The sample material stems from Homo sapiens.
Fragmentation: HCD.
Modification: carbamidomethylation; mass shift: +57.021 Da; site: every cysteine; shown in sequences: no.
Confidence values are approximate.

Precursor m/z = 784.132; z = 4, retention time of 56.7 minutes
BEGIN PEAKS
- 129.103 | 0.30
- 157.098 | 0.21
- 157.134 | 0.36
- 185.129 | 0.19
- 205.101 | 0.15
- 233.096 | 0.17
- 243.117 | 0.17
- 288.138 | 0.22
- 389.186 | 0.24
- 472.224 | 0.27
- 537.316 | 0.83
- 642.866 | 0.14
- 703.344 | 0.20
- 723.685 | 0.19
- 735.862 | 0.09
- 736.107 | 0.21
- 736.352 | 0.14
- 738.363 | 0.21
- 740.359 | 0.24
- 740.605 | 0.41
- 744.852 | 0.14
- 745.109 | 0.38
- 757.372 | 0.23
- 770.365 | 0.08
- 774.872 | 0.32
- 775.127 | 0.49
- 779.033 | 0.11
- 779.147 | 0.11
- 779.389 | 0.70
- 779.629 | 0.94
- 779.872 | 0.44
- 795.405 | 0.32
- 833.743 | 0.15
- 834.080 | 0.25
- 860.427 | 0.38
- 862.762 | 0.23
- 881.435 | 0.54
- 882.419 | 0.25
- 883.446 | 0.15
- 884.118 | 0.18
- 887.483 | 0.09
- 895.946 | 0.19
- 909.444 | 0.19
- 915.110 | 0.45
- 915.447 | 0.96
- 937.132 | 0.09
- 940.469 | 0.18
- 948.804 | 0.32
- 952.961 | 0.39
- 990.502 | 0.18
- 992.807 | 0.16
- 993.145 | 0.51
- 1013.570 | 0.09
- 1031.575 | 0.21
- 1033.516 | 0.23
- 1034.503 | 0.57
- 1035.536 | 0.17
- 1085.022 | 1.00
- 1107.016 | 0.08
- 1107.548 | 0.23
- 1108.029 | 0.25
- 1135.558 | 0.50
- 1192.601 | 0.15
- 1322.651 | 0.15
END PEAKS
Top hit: ATTDTYKAITYNAMLAETSTVFHQNDVK
Confidence: good, 90%
Also possible: n/a
Backbone bonds with an ion: 7 of 27
From protein: Transmembrane protein 70, mitochondrial (TMEM70, Q9BUB7)
Location: 174-201
Species: Homo sapiens
Precursor neutral mass: 3132.499 Da
Order taken from the database: A1-T5, Y6-I9, M14-L15, A16-K28
Fragment assignments: y1-18 = 129.103, y19^3 = 723.685, y13^2 = 738.363, precursor-18^4 = 779.629, y15^2 = 860.427, y16^2 = 895.946, y17^2 = 952.961, y18^2 = 1034.503, y19^2 = 1085.022, y23^2 = 1322.651